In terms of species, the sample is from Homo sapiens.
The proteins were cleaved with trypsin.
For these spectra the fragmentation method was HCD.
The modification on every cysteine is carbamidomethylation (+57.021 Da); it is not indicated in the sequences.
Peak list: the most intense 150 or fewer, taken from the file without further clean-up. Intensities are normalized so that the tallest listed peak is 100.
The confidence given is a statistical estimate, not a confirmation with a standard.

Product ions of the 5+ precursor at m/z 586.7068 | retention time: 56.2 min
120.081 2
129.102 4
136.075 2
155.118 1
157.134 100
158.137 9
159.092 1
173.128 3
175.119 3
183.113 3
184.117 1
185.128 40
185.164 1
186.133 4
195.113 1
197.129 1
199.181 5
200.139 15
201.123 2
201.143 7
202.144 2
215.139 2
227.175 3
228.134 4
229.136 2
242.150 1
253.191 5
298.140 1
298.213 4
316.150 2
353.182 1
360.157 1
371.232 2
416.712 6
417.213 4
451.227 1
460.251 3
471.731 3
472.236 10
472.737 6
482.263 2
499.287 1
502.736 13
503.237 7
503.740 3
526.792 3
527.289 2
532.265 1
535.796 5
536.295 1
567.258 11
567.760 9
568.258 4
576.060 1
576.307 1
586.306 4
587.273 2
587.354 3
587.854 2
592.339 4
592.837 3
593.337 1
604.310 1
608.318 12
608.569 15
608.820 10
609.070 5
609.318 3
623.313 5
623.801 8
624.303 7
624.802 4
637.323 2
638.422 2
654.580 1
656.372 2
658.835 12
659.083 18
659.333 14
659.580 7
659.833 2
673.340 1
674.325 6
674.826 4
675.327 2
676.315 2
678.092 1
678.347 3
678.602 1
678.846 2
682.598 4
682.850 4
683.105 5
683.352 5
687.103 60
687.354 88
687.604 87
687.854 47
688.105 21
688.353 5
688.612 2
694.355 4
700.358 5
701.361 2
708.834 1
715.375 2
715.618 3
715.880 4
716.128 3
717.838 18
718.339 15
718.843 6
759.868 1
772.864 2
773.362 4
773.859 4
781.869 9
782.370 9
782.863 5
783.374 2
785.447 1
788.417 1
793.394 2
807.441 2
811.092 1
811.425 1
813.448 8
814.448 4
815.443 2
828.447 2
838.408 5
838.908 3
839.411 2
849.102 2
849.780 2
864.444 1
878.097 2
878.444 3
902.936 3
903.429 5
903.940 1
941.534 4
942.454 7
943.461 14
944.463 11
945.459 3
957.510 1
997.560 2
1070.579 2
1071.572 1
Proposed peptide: ALLSDERVLKEIQSTLEGDRGSGNWR
Est. probability: 99%
Mods: none
Formula: C124H205N39O43
Monoisotopic mass: 2928.5053 Da
Bond coverage: 16 of 25
Taxon: Homo sapiens
Observed mass: 2928.498 Da
Identified fragments:
a2 157.13
a2 isotope 158.14
imm W 159.09
y1 175.12
b2 185.13
b2 isotope 186.13
internal LSD-18 298.14
b3 298.21
internal LSD 316.15
internal LKE 371.23
y7(2+) 416.71
y7(2+) isotope 417.21
b5-18 482.26
b9(2+) 499.29
y9(2+) 502.74
y9(2+) isotope 503.24
y9(2+) 2nd isotope 503.74
y4 532.27
y10(2+) 567.26
y10(2+) isotope 567.76
y10(2+) 2nd isotope 568.26
y11(2+) 623.80
y11(2+) isotope 624.30
y11(2+) 2nd isotope 624.80
y12(2+) 674.33
y12(2+) isotope 674.83
y12(2+) 2nd isotope 675.33
y6 676.32
y13-18(2+) 708.83
y13(2+) 717.84
y13(2+) isotope 718.34
y13(2+) 2nd isotope 718.84
y14-18(2+) 772.86
y14-17(2+) 773.36
y14-17(2+) isotope 773.86
y14(2+) 781.87
y14(2+) isotope 782.37
y15(2+) 838.41
y15(2+) isotope 838.91
y15(2+) 2nd isotope 839.41
y22(3+) 849.10
y23(3+) 878.10
y16(2+) 902.94
b9 997.56